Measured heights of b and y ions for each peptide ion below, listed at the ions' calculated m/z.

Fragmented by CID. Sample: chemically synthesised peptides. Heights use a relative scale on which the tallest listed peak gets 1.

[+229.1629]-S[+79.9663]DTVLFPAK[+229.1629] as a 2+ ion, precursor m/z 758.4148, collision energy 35
	346.221 -> 0.02 = y4²⁺
	376.276 -> 0.28 = y1
	397.169 -> 0.07 = b1
	402.763 -> 0.01 = y5²⁺
	447.313 -> 0.21 = y2
	512.195 -> 0.20 = b2
	544.366 -> 1.00 = y3
	560.334 -> 0.01 = y8²⁺
	613.243 -> 0.03 = b3
	691.434 -> 0.63 = y4
	712.312 -> 0.11 = b4
	804.518 -> 0.44 = y5
	825.396 -> 0.31 = b5
	903.586 -> 0.13 = y6
	972.464 -> 0.46 = b6
	1004.634 -> 0.33 = y7
	1069.517 -> 0.06 = b7
	1119.661 -> 0.11 = y8
	1140.554 -> 0.06 = b8

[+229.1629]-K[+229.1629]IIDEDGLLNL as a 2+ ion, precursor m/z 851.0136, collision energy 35
	529.334 -> 0.05 = y5
	587.428 -> 0.54 = b1
	615.361 -> 0.12 = b7²⁺
	671.903 -> 0.41 = b8²⁺
	700.512 -> 0.02 = b2
	728.445 -> 0.45 = b9²⁺
	773.404 -> 0.03 = y7
	785.466 -> 1.00 = b10²⁺
	813.596 -> 0.04 = b3
	928.623 -> 0.11 = b4
	1057.666 -> 0.02 = b5
	1172.693 -> 0.07 = b6
	1229.714 -> 0.01 = b7
	1342.798 -> 0.06 = b8
	1455.882 -> 0.04 = b9

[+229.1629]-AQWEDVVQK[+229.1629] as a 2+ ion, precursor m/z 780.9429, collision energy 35
	301.207 -> 0.16 = b1
	376.276 -> 0.24 = y1
	429.266 -> 0.23 = b2
	473.774 -> 0.01 = y6²⁺
	504.334 -> 0.39 = y2
	603.403 -> 0.36 = y3
	615.345 -> 0.13 = b3
	702.471 -> 1.00 = y4
	744.388 -> 0.31 = b4
	817.498 -> 0.31 = y5
	859.415 -> 0.97 = b5
	946.541 -> 0.26 = y6
	958.483 -> 0.35 = b6
	1057.552 -> 0.38 = b7
	1132.620 -> 0.34 = y7
	1185.610 -> 0.22 = b8
	1260.679 -> 0.13 = y8

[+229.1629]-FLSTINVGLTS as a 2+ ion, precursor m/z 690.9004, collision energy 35
	207.098 -> 0.07 = y2
	377.203 -> 0.21 = y4
	476.271 -> 0.21 = y5
	490.323 -> 0.14 = b2
	577.355 -> 0.07 = b3
	590.314 -> 0.36 = y6
	791.486 -> 0.57 = b5
	905.529 -> 0.36 = b6
	1004.562 -> 1.00 = y10
	1061.619 -> 0.43 = b8
	1174.703 -> 0.71 = b9

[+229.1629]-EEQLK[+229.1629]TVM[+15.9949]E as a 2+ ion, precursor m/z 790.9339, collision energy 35
	359.213 -> 0.08 = b1
	488.255 -> 0.11 = b2
	543.832 -> 0.24 = b5²⁺
	594.355 -> 0.30 = b6²⁺
	616.314 -> 0.08 = b3
	643.890 -> 1.00 = b7²⁺
	717.407 -> 0.33 = b8²⁺
	729.398 -> 0.09 = b4
	852.470 -> 0.06 = y5
	965.554 -> 0.03 = y6
	1086.656 -> 0.05 = b5
	1093.612 -> 0.06 = y7
	1187.704 -> 0.03 = b6
	1222.655 -> 0.05 = y8
	1286.772 -> 0.03 = b7

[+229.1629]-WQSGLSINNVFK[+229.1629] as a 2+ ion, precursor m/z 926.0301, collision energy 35
	376.276 -> 0.63 = y1
	416.250 -> 0.43 = b1
	523.344 -> 0.84 = y2
	525.811 -> 0.09 = y7²⁺
	544.308 -> 0.55 = b2
	582.353 -> 0.02 = y8²⁺
	610.864 -> 0.03 = y9²⁺
	622.413 -> 0.24 = y3
	631.340 -> 0.30 = b3
	654.380 -> 0.03 = y10²⁺
	688.362 -> 0.52 = b4
	718.409 -> 0.04 = y11²⁺
	736.456 -> 0.33 = y4
	801.446 -> 0.85 = b5
	850.498 -> 0.85 = y5
	888.478 -> 0.63 = b6
	963.582 -> 0.41 = y6
	1001.562 -> 0.25 = b7
	1050.615 -> 1.00 = y7
	1115.605 -> 0.28 = b8
	1163.699 -> 0.21 = y8
	1220.720 -> 0.53 = y9
	1229.648 -> 0.38 = b9
	1307.752 -> 0.72 = y10
	1328.716 -> 0.47 = b10
	1435.811 -> 0.38 = y11
	1475.784 -> 0.38 = b11

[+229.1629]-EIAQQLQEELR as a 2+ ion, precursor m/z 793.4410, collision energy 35
	288.203 -> 0.50 = y2
	359.213 -> 0.92 = b1
	417.246 -> 0.24 = y3
	458.248 -> 0.10 = y7²⁺
	472.297 -> 0.61 = b2
	543.334 -> 0.63 = b3
	546.288 -> 0.10 = y4
	671.393 -> 0.52 = b4
	674.347 -> 0.30 = y5
	787.431 -> 0.12 = y6
	799.451 -> 0.48 = b5
	912.535 -> 0.53 = b6
	915.489 -> 0.32 = y7
	1040.594 -> 0.34 = b7
	1043.548 -> 0.39 = y8
	1114.585 -> 1.00 = y9
	1169.636 -> 0.50 = b8
	1227.669 -> 0.83 = y10
	1298.679 -> 0.63 = b9
	1411.763 -> 0.24 = b10

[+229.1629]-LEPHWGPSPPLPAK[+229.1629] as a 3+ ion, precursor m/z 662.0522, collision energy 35
	272.686 -> 0.04 = y3²⁺
	329.228 -> 0.01 = y4²⁺
	343.254 -> 0.03 = b1
	353.708 -> 0.07 = b4²⁺
	376.276 -> 0.12 = y1
	377.755 -> 0.05 = y5²⁺
	426.281 -> 1.00 = y6²⁺
	446.748 -> 0.10 = b5²⁺
	447.313 -> 0.08 = y2
	469.797 -> 0.02 = y7²⁺
	472.297 -> 0.29 = b2
	475.258 -> 0.29 = b6²⁺
	518.324 -> 0.12 = y8²⁺
	523.785 -> 0.06 = b7²⁺
	544.366 -> 0.51 = y3
	546.834 -> 0.09 = y9²⁺
	567.301 -> 0.32 = b8²⁺
	569.350 -> 0.02 = b3
	615.827 -> 0.07 = b9²⁺
	639.874 -> 0.45 = y10²⁺
	657.450 -> 0.03 = y4
	706.409 -> 0.45 = b4
	708.404 -> 0.01 = y11²⁺
	720.896 -> 0.40 = b11²⁺
	754.502 -> 0.27 = y5
	756.930 -> 0.37 = y12²⁺
	804.940 -> 0.07 = b13²⁺
	821.451 -> 0.02 = y13²⁺
	851.555 -> 0.37 = y6
	892.488 -> 0.08 = b5
	938.587 -> 0.03 = y7
	949.509 -> 0.13 = b6
	1035.640 -> 0.08 = y8
	1092.661 -> 0.07 = y9
	1133.594 -> 0.14 = b8

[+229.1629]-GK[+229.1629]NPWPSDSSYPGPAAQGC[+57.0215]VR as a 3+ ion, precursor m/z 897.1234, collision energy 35
	322.728 -> 0.02 = b2²⁺
	345.671 -> 0.03 = y6²⁺
	379.750 -> 0.07 = b3²⁺
	428.276 -> 0.03 = b4²⁺
	429.716 -> 0.07 = y8²⁺
	434.218 -> 0.02 = y3
	458.227 -> 0.03 = y9²⁺
	491.239 -> 0.03 = y4
	506.753 -> 0.50 = y10²⁺
	521.316 -> 0.31 = b5²⁺
	569.842 -> 0.05 = b6²⁺
	588.285 -> 0.10 = y11²⁺
	613.358 -> 0.05 = b7²⁺
	619.298 -> 0.09 = y5
	644.450 -> 0.03 = b2
	670.872 -> 0.66 = b8²⁺
	675.317 -> 0.02 = y13²⁺
	690.335 -> 0.14 = y6
	714.388 -> 0.12 = b9²⁺
	732.830 -> 0.02 = y14²⁺
	757.904 -> 0.26 = b10²⁺
	758.492 -> 0.16 = b3
	761.372 -> 0.07 = y7
	776.346 -> 0.05 = y15²⁺
	824.873 -> 0.07 = y16²⁺
	839.435 -> 0.72 = b11²⁺
	855.545 -> 0.10 = b4
	858.425 -> 0.14 = y8
	915.447 -> 0.14 = y9
	916.473 -> 0.09 = b13²⁺
	964.999 -> 0.03 = b14²⁺
	966.439 -> 0.07 = y18²⁺
	1000.518 -> 0.02 = b15²⁺
	1012.499 -> 1.00 = y10
	1023.460 -> 0.03 = y19²⁺
	1036.036 -> 0.03 = b16²⁺
	1041.625 -> 0.19 = b5
	1100.065 -> 0.05 = b17²⁺
	1128.576 -> 0.03 = b18²⁺
	1175.563 -> 0.14 = y11
	1202.089 -> 0.02 = y20²⁺
	1225.709 -> 0.03 = b7
	1258.126 -> 0.05 = b20²⁺
	1262.595 -> 0.07 = y12
	1349.627 -> 0.36 = y13
	1464.654 -> 0.03 = y14
	1514.800 -> 0.02 = b10
	1551.686 -> 0.03 = y15
	1648.738 -> 0.24 = y16
	1677.864 -> 0.09 = b11

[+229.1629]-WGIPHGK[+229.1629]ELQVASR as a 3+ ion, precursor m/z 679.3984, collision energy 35
	262.151 -> 0.01 = y2
	333.188 -> 0.02 = y3
	410.737 -> 0.01 = b5²⁺
	416.250 -> 0.07 = b1
	432.257 -> 0.03 = y4
	473.271 -> 0.17 = b2
	560.315 -> 0.05 = y5
	580.353 -> 0.04 = y8²⁺
	586.355 -> 0.48 = b3
	608.864 -> 0.38 = y9²⁺
	617.877 -> 0.11 = b7²⁺
	682.398 -> 0.03 = b8²⁺
	683.408 -> 0.02 = b4
	725.920 -> 1.00 = y11²⁺
	738.940 -> 0.09 = b9²⁺
	782.462 -> 0.03 = y12²⁺
	802.442 -> 0.19 = y7
	810.973 -> 0.23 = y13²⁺
	820.467 -> 0.10 = b5
	852.503 -> 0.09 = b11²⁺
	877.488 -> 0.02 = b6
	888.022 -> 0.12 = b12²⁺
	931.538 -> 0.22 = b13²⁺
	1159.700 -> 0.01 = y8
	1216.721 -> 0.03 = y9
	1450.833 -> 0.03 = y11

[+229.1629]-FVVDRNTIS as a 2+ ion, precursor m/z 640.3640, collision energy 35
	219.134 -> 0.02 = y2
	377.239 -> 0.30 = b1
	402.714 -> 0.03 = y7²⁺
	423.755 -> 0.26 = b5²⁺
	452.248 -> 0.03 = y8²⁺
	476.307 -> 0.28 = b2
	480.777 -> 0.14 = b6²⁺
	531.301 -> 0.66 = b7²⁺
	575.375 -> 0.24 = b3
	587.843 -> 0.95 = b8²⁺
	590.326 -> 0.84 = y5
	690.402 -> 1.00 = b4
	705.353 -> 0.10 = y6
	804.421 -> 0.31 = y7
	846.503 -> 0.04 = b5
	903.489 -> 0.37 = y8
	1061.594 -> 0.05 = b7

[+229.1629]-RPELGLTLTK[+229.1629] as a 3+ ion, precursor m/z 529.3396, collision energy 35
	193.639 -> 0.01 = b1²⁺
	306.687 -> 0.17 = b3²⁺
	363.229 -> 0.04 = b4²⁺
	376.276 -> 0.30 = y1
	386.271 -> 0.04 = b1
	391.740 -> 0.19 = b5²⁺
	448.282 -> 0.22 = b6²⁺
	477.323 -> 1.00 = y2
	483.324 -> 0.07 = b2
	487.826 -> 0.02 = y7²⁺
	498.806 -> 0.36 = b7²⁺
	555.348 -> 0.31 = b8²⁺
	590.407 -> 0.41 = y3
	600.874 -> 0.02 = y9²⁺
	605.871 -> 0.12 = b9²⁺
	612.367 -> 0.03 = b3
	691.455 -> 0.31 = y4
	725.451 -> 0.01 = b4
	782.472 -> 0.06 = b5
	804.539 -> 0.03 = y5
	861.561 -> 0.06 = y6
	895.556 -> 0.09 = b6
	974.645 -> 0.08 = y7
	996.604 -> 0.07 = b7
	1109.688 -> 0.03 = b8
	1200.740 -> 0.01 = y9

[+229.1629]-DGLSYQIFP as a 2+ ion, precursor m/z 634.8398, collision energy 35
	263.139 -> 0.12 = y2
	376.223 -> 0.01 = y3
	504.282 -> 1.00 = y4
	515.303 -> 0.06 = b3
	602.335 -> 0.04 = b4
	754.377 -> 0.01 = y6
	765.398 -> 0.03 = b5
	893.457 -> 0.07 = b6
	1006.541 -> 0.47 = b7
	1153.609 -> 0.22 = b8